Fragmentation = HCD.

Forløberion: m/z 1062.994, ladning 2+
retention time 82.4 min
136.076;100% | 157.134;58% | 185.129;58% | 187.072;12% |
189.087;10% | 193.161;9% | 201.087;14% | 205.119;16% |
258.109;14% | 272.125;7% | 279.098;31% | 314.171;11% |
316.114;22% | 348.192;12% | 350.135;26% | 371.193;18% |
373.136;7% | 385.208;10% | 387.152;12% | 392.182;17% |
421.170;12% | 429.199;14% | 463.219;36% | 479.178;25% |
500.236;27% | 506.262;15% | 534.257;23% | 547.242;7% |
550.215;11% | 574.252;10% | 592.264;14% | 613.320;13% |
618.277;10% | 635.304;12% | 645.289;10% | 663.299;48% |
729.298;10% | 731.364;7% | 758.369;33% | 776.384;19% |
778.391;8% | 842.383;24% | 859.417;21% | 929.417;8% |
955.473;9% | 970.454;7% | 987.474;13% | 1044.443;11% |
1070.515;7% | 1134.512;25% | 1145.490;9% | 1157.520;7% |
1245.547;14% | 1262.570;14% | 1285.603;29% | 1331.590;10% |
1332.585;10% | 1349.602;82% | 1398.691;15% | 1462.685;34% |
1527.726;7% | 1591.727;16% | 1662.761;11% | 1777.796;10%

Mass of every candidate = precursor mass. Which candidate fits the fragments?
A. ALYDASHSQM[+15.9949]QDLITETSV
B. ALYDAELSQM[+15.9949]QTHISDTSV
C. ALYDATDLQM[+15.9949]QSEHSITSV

Candidate B. The number of matched b and y ions is 8 for A, 17 for B and 13 for C.

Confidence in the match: 0.99
Explained peaks: 205.12 is y(2) | 758.37 is y(7) | 859.42 is y(8) | 987.47 is y(9) | 1134.51 is y(10) | 1262.57 is y(11) | 1349.60 is y(12) | 1462.69 is y(13) | 1591.73 is y(14) | 1662.76 is y(15) | 1777.80 is y(16) | 185.13 is b(2) | 348.19 is b(3) | 463.22 is b(4) | 534.26 is b(5) | 663.30 is b(6) | 776.38 is b(7) | 970.45 is y(9)-NH3 | 1070.52 is y(10)-CH4SO | 1245.55 is y(11)-NH3 | 1285.60 is y(12)-CH4SO | 1331.59 is y(12)-H2O | 1332.59 is y(12)-NH3 | 1398.69 is y(13)-CH4SO | 1527.73 is y(14)-CH4SO | 645.29 is b(6)-H2O | 157.13 is a(2) | 506.26 is a(5) | 635.30 is a(6) | 187.07 is int DA | 189.09 is int TS | 201.09 is int AE | 279.10 is int YD | 314.17 is int AEL | 316.11 is int DAE | 350.14 is int YDA | 392.18 is int LYD | 429.20 is int DAEL | 479.18 is int YDAE | 136.08 is imm. Y